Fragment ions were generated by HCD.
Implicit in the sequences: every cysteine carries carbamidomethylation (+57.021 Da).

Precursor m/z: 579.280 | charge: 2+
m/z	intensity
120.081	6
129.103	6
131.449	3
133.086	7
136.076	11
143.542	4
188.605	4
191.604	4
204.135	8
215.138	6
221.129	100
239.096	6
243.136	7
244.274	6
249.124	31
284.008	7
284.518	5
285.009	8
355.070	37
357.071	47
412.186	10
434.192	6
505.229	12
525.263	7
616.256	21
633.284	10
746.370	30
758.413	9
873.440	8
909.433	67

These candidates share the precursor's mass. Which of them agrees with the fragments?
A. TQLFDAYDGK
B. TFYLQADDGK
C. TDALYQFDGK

(B)
b and y ions with a match: 1 for A, 8 for B and 1 for C.

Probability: 0.99
Assignments: 204.135 y(2), 434.192 y(4), 505.229 y(5), 633.284 y(6), 746.370 y(7), 909.433 y(8), 249.124 b(2), 412.186 b(3), 129.103 y(1)-H2O, 616.256 y(6)-NH3, 221.129 a(2), 120.081 imm(F), 136.076 imm(Y)